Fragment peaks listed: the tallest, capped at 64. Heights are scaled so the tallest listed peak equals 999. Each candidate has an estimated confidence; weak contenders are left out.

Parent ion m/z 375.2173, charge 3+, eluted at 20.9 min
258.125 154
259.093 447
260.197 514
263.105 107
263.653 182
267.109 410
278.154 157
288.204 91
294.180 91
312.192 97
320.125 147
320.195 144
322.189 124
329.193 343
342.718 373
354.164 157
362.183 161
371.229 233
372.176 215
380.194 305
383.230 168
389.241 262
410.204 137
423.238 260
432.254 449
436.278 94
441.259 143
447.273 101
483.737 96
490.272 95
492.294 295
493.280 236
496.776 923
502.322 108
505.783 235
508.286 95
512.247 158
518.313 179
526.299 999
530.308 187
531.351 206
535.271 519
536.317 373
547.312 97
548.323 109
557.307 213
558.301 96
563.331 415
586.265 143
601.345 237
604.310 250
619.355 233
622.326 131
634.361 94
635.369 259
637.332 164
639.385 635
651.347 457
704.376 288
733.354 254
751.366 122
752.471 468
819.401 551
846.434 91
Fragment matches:
mz,ion
260.20,y2
263.65,y4++
320.20,y5++
354.16,b3-H2O
362.18,int IHE-H2O
371.23,y3-H2O
372.18,b3
380.19,int IHE
389.24,y3
432.25,y7-H2O++
441.26,y7++
493.28,int ELIH
496.78,y8-H2O++
505.78,y8++
508.29,y4-H2O
526.30,y4
639.39,y5
752.47,y6
846.43,b7-H2O
Ranking: {"IEELIHELK": "firm, 99%"}
Mods: none
Chemical formula: C51H86N12O16
Calculated monoisotopic mass: 1122.6285 Da
Precursor error: +1.4 ppm
Intensity explained: 40%
Bonds covered: 7 of 8
Taxon: Myxococcus xanthus
Observed mass: 1122.630 Da

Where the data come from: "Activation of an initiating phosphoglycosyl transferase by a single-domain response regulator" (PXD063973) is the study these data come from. Source species: Myxococcus xanthus DK 1622. Sample details: strain: DK1622 background; material: cells. For digestion, trypsin was used. Peptides were fragmented with HCD and the spectra were recorded on Orbitrap Exploris 480.